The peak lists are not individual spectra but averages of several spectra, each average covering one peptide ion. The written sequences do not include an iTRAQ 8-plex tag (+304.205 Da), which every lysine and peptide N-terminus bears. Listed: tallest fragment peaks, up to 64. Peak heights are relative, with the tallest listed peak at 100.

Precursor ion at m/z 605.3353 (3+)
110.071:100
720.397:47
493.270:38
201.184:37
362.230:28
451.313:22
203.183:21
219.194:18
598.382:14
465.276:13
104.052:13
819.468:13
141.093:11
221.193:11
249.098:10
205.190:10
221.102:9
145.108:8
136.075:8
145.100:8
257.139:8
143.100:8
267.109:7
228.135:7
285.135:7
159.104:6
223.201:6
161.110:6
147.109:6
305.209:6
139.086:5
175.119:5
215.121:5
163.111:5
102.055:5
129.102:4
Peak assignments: {"y1 +K": 451.313, "y2 +F": 598.382, "b1 +G": 362.230, "b2 +M": 493.270, "b4 +LN": 720.397, "b5 +V": 819.468, "a2": 465.276, "int(LN)": 228.135, "int(EH-H2O)": 249.098, "int(HF-CO)": 257.139, "int(EH)": 267.109, "int(HF)": 285.135, "imm(E)": 102.055, "imm(M)": 104.052, "imm(H)": 110.071, "whole tag": 305.209}
Shortlist:
1. GMLNVMEHFK (99%)
Monoisotopic mass: 1812.9840 Da | Explained intensity: 63% | Backbone bonds with an ion: 6 of 9 | Organism: Arabidopsis thaliana | Residues the ladder does not order: L3-N4, M6-H8

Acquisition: The biological material was derived from Arabidopsis thaliana. Fragmented using HCD.